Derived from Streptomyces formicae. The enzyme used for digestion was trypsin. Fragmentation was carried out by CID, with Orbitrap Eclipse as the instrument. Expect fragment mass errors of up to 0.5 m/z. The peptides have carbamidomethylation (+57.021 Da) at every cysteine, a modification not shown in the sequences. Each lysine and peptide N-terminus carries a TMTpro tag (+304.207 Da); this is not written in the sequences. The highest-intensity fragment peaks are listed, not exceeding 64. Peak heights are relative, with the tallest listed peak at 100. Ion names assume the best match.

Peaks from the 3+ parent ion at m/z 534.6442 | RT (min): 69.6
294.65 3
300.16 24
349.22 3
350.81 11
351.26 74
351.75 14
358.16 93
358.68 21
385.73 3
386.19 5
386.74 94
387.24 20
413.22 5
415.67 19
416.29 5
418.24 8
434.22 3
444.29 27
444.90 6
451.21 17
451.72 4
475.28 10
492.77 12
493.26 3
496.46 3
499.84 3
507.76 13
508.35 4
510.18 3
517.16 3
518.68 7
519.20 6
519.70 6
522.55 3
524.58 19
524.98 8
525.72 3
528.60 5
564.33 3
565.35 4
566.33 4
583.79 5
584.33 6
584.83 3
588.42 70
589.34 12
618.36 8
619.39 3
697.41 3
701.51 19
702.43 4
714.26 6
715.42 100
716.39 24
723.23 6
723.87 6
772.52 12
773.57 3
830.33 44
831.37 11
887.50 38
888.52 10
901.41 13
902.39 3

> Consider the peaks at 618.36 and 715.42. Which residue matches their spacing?
The separation is 97.06, consistent with proline (P) at residue mass 97.05.

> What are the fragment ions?
351.26	b4++
358.16	y6++
386.74	b5++
415.67	y7++
418.24	y3
444.29	b6++
451.21	y8++
475.28	b2
492.77	b7++
507.76	y9++
564.33	y10++
588.42	b3
589.34	b3 isotope
618.36	y5
619.39	y5 isotope
701.51	b4
702.43	b4 isotope
715.42	y6
716.39	y6 isotope
772.52	b5
773.57	b5 isotope
830.33	y7
831.37	y7 isotope
887.50	b6
888.52	b6 isotope
901.41	y8
902.39	y8 isotope

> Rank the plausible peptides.
AVILADPSINER
Match probability: 99%

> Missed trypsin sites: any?
Zero.

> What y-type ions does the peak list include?
y3, y5, y6, y7, y8, y9 and y10.

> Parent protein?
Transcriptional regulator, XRE family (KY5_3755c, A0A291QBD1), residues 86 to 97.